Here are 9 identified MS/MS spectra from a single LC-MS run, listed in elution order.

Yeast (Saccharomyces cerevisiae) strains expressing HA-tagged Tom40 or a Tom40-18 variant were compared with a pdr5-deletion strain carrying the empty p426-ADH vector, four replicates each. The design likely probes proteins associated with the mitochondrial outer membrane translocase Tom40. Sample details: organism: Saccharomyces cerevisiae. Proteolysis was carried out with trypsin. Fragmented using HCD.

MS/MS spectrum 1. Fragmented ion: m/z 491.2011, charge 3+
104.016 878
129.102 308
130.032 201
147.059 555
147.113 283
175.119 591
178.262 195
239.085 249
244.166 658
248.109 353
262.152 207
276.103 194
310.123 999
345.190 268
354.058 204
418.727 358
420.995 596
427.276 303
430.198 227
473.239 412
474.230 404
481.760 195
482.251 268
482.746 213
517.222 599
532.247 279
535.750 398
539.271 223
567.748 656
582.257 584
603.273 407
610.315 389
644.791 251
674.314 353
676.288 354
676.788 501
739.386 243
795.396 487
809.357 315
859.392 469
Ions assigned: 175.119: y(1)+ +R | 262.152: y(2)+ +S | 603.273: y(5)+ +GHM[+15.9949] | 674.314: y(6)+ +A | 859.392: y(8)+ +GQ | 430.198: y(8)++ | 517.222: y(9)++ +C[+71.0371] | 567.748: y(10)++ +T | 345.190: y(3)-CH4SO+ | 482.251: y(4)-CH4SO+ | 539.271: y(5)-CH4SO+ | 610.315: y(6)-CH4SO+ | 795.396: y(8)-CH4SO+ | 535.750: y(10)-CH4SO++ | 147.059: a(1)+ | 310.123: a(2)+
Likeliest peptide: C[+71.0371]YTC[+71.0371]GQAGHM[+15.9949]SR
Confidence: 90%
Observed mass: 1470.581 Da

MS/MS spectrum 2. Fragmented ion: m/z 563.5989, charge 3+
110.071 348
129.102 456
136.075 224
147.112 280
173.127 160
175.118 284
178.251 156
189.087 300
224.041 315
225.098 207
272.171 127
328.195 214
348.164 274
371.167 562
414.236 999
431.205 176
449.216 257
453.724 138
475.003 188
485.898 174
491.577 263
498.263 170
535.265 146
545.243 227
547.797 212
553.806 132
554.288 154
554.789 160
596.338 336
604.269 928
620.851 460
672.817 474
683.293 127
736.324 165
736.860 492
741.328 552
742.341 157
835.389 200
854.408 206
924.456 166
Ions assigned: 175.118: y(1)+ +R | 604.269: y(5)+ | 741.328: y(6)+ +H | 371.167: y(6)++ | 854.408: y(7)+ +L | 672.817: y(11)++ | 736.860: y(12)++ +K | 491.577: y(12)+++ | 736.324: b(6)+ | 835.389: b(7)+ +V | 189.087: a(2)+ | 110.071: immonium H
Likeliest peptide: SEKDEFVLHGENER
Confidence: 99%
Precursor mass error: -3.1 ppm | Observed mass: 1687.775 Da

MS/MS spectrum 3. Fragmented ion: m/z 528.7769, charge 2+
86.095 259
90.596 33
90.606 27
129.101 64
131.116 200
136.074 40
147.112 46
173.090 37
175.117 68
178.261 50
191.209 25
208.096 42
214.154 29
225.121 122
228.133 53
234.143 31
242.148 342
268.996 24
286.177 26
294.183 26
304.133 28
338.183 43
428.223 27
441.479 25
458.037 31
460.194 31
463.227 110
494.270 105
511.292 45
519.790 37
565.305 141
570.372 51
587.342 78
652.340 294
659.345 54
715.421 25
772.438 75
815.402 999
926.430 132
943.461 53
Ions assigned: 175.117: y(1)+ +R | 338.183: y(2)+ +Y | 494.270: y(4)+ +GV | 565.305: y(5)+ +A | 652.340: y(6)+ +S | 815.402: y(7)+ +Y | 943.461: y(8)+ +Q | 242.148: b(2)+ +LQ | 926.430: y(8)-NH3+ | 463.227: y(8)-H2O++ | 225.121: b(2)-NH3+ | 214.154: a(2)+ | 228.133: internal AGV | 86.095: immonium L/I | 136.074: immonium Y
Likeliest peptide: LQYSAGVYR
Confidence: 99%
Precursor mass error: -0.7 ppm | Observed mass: 1055.539 Da

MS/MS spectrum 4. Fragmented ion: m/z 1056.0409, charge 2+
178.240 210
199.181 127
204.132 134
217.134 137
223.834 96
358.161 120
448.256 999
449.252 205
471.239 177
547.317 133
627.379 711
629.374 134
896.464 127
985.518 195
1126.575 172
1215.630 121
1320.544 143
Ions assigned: 204.132: y(2)+ +GK | 448.256: y(4)+ +PF | 547.317: y(5)+ +V | 1126.575: y(10)+ | 471.239: b(4)+ | 985.518: b(8)+ | 199.181: a(2)+ | 358.161: internal LED
Likeliest peptide: ILEDLC[+71.0371]NISSLYEVPFGK
Confidence: 90%
Observed mass: 2110.067 Da

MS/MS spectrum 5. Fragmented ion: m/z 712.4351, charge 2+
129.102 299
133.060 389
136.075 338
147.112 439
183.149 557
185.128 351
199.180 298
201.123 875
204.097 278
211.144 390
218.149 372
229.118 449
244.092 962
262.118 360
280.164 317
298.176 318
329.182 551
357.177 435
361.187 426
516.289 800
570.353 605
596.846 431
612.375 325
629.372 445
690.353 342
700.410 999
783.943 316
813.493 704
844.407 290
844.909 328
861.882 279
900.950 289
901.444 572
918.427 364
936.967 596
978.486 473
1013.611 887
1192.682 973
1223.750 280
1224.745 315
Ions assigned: 516.289: y(6)+ | 629.372: y(7)+ +L | 700.410: y(8)+ +A | 813.493: y(9)+ +L | 1013.611: y(11)+ +SL | 1223.750: y(13)+ +PI | 612.375: y(13)++ | 201.123: b(2)+ +VT | 298.176: b(3)+ +P | 280.164: b(3)-H2O+ | 1224.745: y(13)+ isotope
Likeliest peptide: VTPISLLALGGIGGR
Confidence: 99%
Precursor mass error: -0.1 ppm | Observed mass: 1422.856 Da

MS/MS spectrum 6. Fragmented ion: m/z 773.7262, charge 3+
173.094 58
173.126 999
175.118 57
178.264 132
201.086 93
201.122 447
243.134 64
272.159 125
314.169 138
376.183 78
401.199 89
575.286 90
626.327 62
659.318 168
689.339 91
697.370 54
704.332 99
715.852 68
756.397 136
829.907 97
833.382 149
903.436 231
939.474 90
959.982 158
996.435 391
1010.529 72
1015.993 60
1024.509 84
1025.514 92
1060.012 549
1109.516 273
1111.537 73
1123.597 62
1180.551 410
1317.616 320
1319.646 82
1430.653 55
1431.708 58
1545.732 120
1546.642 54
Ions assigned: 175.118: y(1)+ +R | 575.286: y(5)+ | 704.332: y(6)+ +E | 833.382: y(7)+ +E | 996.435: y(8)+ +Y | 1109.516: y(9)+ +I | 1180.551: y(10)+ +A | 1317.616: y(11)+ +H | 659.318: y(11)++ | 715.852: y(12)++ +I | 1545.732: y(13)+ +D | 829.907: y(14)++ +L | 903.436: y(15)++ +F | 959.982: y(16)++ +L | 1024.509: y(17)++ +E | 1060.012: y(18)++ +A | 201.122: b(2)+ +TV | 272.159: b(3)+ +A | 401.199: b(4)+ +E | 1015.993: y(17)-NH3++ | 173.126: a(2)+ | 201.086: internal AE | 243.134: internal EL | 314.169: internal AEL | 376.183: internal FLD
Likeliest peptide: TVAELFLDIHAIYEEQQGSR
Confidence: 99%
Precursor mass error: +1.1 ppm | Observed mass: 2318.157 Da

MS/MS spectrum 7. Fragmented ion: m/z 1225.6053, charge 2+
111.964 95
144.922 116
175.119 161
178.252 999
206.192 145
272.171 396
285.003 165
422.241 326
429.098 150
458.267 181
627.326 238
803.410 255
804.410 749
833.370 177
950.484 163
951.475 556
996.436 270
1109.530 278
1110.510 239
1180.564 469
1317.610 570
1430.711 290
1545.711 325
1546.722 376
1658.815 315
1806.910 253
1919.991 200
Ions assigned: 175.119: y(1)+ +R | 833.370: y(7)+ | 996.436: y(8)+ +Y | 1109.530: y(9)+ +I | 1180.564: y(10)+ +A | 1317.610: y(11)+ +H | 1430.711: y(12)+ +I | 1545.711: y(13)+ +D | 1658.815: y(14)+ +L | 951.475: y(16)-NH3++ | 627.326: b(6)-H2O+ | 1546.722: y(13)+ isotope
Likeliest peptide: MTVAELFLDIHAIYEEQQGSR
Confidence: 90%
Precursor mass error: +0.5 ppm | Observed mass: 2449.196 Da

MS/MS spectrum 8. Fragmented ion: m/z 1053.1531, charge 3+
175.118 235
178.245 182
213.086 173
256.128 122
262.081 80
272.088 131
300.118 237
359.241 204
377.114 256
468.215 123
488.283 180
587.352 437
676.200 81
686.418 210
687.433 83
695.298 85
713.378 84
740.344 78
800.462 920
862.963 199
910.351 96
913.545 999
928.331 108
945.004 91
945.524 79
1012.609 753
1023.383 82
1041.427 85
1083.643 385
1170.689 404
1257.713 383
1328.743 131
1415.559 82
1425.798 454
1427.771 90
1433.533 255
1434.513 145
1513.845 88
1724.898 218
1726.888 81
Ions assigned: 175.118: y(1)+ +R | 359.241: y(3)+ +AL | 488.283: y(4)+ +E | 587.352: y(5)+ +V | 686.418: y(6)+ +V | 800.462: y(7)+ +N | 913.545: y(8)+ +L | 1012.609: y(9)+ +V | 1083.643: y(10)+ +A | 1170.689: y(11)+ +S | 1257.713: y(12)+ +S | 1328.743: y(13)+ +A | 1425.798: y(14)+ +P | 1724.898: y(17)+ +PDS | 862.963: y(17)++ | 262.081: b(2)+ +SC[+71.0371] | 377.114: b(3)+ +D | 928.331: b(8)+ | 1433.533: b(12)+ | 676.200: b(6)-H2O+ | 1023.383: b(9)-H2O+ | 213.086: internal PD | 256.128: internal SPA | 300.118: internal PDS
Likeliest peptide: SC[+71.0371]DMGESFLDNYPDSPASSAVLNVVEALR
Confidence: 90%
Observed mass: 3156.437 Da

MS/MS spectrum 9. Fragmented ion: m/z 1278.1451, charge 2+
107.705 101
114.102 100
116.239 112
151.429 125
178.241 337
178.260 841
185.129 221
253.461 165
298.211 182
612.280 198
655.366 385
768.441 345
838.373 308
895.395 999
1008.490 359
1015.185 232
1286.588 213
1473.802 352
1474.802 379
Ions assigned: 612.280: y(5)+ | 838.373: y(7)+ +PE | 895.395: y(8)+ +G | 1008.490: y(9)+ +L | 185.129: b(2)+ +AI | 298.211: b(3)+ +L | 655.366: b(6)+ +LED | 768.441: b(7)+ +I
Likeliest peptide: AILLEDIIEM(+15.99)LNYLGPEGYMNK
Confidence: 90%
Precursor mass error: +2.2 ppm | Observed mass: 2554.276 Da